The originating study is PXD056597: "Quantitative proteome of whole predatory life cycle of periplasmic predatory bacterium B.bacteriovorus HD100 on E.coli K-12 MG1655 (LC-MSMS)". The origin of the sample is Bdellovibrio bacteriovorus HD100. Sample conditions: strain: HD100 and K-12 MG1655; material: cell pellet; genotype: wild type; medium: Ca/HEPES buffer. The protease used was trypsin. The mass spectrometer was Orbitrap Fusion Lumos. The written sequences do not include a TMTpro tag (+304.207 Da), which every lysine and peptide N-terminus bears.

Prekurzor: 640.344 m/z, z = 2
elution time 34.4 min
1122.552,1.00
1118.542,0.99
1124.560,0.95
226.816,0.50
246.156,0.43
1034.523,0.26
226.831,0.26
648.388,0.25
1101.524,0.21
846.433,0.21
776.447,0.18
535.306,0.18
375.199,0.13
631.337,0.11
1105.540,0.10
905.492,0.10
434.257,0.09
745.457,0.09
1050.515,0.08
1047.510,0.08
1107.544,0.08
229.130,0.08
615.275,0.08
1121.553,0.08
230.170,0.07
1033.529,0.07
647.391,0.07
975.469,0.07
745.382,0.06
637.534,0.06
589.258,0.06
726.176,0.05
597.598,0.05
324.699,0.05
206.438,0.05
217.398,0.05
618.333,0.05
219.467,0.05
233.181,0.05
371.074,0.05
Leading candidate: ETIQEEAR
Estimated probability: 99%
Molecular formula: C47[13C]7H91N13[15N]2O20; Calculated mass: 1278.6740 Da; Cleavages seen: 6 of 7; From protein: Transcriptional regulator, MarR family (Bd0646, Q6MQ39); Location: 21-28; Species: Bdellovibrio bacteriovorus; Measured neutral mass: 1278.673 Da
Labelled peaks:
* 246.156 = y2
* 375.199 = y3
* 745.382 = y6
* 846.433 = y7
* 434.257 = b1
* 535.306 = b2
* 648.388 = b3
* 776.447 = b4
* 905.492 = b5
* 1034.523 = b6
* 229.130 = y2-NH3
* 615.275 = y5-NH3
* 631.337 = precursor-H2O²⁺